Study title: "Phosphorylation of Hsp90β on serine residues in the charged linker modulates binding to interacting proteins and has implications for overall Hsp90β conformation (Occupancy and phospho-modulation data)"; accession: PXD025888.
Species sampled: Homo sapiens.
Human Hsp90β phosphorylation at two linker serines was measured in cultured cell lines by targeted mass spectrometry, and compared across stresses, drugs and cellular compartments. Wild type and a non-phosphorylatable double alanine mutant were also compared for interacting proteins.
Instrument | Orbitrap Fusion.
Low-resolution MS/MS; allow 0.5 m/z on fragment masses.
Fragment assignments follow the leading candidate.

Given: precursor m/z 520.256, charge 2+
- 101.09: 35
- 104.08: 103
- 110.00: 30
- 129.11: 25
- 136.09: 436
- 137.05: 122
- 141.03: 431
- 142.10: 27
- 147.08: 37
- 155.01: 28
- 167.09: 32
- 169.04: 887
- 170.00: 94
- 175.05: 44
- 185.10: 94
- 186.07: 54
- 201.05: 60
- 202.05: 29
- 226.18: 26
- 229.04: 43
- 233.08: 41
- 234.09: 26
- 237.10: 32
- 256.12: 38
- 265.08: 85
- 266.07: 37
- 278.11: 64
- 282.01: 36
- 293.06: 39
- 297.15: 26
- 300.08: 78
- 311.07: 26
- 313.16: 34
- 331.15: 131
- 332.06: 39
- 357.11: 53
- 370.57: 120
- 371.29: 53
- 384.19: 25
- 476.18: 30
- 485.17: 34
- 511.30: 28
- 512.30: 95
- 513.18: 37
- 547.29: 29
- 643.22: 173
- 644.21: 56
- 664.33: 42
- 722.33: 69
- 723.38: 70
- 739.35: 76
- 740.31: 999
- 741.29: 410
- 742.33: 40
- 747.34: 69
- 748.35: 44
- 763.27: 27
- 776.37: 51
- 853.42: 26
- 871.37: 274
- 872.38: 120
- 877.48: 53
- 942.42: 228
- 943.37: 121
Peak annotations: 185.10 [y1] | 256.12 [y2] | 384.19 [y3] | 512.30 [y4] | 643.22 [y5] | 740.31 [y6] | 370.57 [y6 2+] | 871.37 [y7] | 942.42 [y8] | 169.04 [b2] | 300.08 [b3] | 167.09 [y1-H2O] | 722.33 [y6-H2O] | 723.38 [y6-NH3] | 282.01 [b3-H2O] | 141.03 [a2] | 104.08 [imm. M] | 513.18 [y4 isotope] | 644.21 [y5 isotope] | 741.29 [y6 isotope] | 872.38 [y7 isotope] | 943.37 [y8 isotope]
Candidate sequences:
- PAMPMQQAR[Label:13C(6)15N(4)] 99%
Species: Homo sapiens
Precursor neutral mass: 1038.497 Da